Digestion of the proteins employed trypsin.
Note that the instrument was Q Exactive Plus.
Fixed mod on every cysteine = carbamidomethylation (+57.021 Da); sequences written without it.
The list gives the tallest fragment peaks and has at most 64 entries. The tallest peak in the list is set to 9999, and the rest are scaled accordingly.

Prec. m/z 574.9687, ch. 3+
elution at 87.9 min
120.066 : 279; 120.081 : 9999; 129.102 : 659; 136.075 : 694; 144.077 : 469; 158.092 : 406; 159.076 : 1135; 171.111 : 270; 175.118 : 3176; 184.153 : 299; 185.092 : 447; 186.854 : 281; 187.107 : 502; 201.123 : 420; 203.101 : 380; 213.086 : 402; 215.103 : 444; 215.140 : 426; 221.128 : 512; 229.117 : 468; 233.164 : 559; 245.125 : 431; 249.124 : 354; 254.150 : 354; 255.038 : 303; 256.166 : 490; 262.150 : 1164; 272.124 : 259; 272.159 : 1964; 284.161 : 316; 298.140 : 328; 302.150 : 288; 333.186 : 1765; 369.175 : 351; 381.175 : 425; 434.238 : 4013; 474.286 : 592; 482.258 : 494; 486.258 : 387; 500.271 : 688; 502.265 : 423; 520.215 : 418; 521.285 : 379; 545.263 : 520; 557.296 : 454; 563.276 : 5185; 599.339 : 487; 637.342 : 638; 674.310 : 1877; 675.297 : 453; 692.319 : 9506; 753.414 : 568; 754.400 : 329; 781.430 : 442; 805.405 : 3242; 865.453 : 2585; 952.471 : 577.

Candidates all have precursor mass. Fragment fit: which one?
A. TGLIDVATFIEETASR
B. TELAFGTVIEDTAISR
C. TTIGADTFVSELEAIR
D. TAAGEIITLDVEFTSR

Option A, TGLIDVATFIEETASR.

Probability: 99%
Interpreted peaks: y1 (175.118), y2 (262.150), y3 (333.186), y4 (434.238), y5 (563.276), y6 (692.319), y7 (805.405), y8 (952.471), b2 (159.076), b3 (272.159), b5 (500.271), b6 (599.339), y1-NH3 (158.092), y2-NH3 (245.125), y5-H2O (545.263), y6-H2O (674.310), y6-NH3 (675.297), b3-H2O (254.150), b5-H2O (482.258), b8-H2O (753.414), GL internal (171.111), DV-CO internal (187.107), ID-CO internal (201.123), DV internal (215.103), TF-CO internal (221.128), ID internal (229.117), TF internal (249.124), Imm-F (120.081)